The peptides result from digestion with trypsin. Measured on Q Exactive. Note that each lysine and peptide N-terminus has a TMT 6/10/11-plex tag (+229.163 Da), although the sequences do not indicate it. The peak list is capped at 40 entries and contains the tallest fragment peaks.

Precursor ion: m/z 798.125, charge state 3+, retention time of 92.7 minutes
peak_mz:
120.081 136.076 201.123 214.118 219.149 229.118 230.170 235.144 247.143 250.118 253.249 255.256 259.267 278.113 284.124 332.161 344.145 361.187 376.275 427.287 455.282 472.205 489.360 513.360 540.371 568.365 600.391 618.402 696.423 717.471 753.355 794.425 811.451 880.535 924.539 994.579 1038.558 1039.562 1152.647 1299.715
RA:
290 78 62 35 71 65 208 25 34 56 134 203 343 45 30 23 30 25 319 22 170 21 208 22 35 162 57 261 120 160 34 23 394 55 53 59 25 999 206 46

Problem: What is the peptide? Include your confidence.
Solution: PQLQDLDIFVNYVEIK (confidence 0.99)

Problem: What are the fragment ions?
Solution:
- 1039.562: b(7)
- 811.451: b(5)
- 376.275: y(1)
- 120.081: immonium F
- 618.402: y(3)
- 230.170: intact tag
- 489.360: y(2)
- 1152.647: b(8)
- 455.282: b(2)
- 568.365: b(3)
- 717.471: y(4)
- 696.423: b(4)
- 136.076: immonium Y
- 219.149: int(FV-CO)
- 229.118: int(DL)
- 201.123: int(DL-CO)
- 994.579: y(6)
- 600.391: y(3)-H2O
- 250.118: int(NY-CO)
- 880.535: y(5)
- 924.539: b(6)
- 1299.715: b(9)
- 278.113: int(NY)
- 214.118: int(VN)
- 540.371: a(3)
- 247.143: int(FV)
- 344.145: int(DLD)
- 361.187: int(FVN)
- 794.425: b(5)-NH3
- 427.287: a(2)
- 472.205: int(QDLD)

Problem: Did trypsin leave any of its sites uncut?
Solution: No missed sites.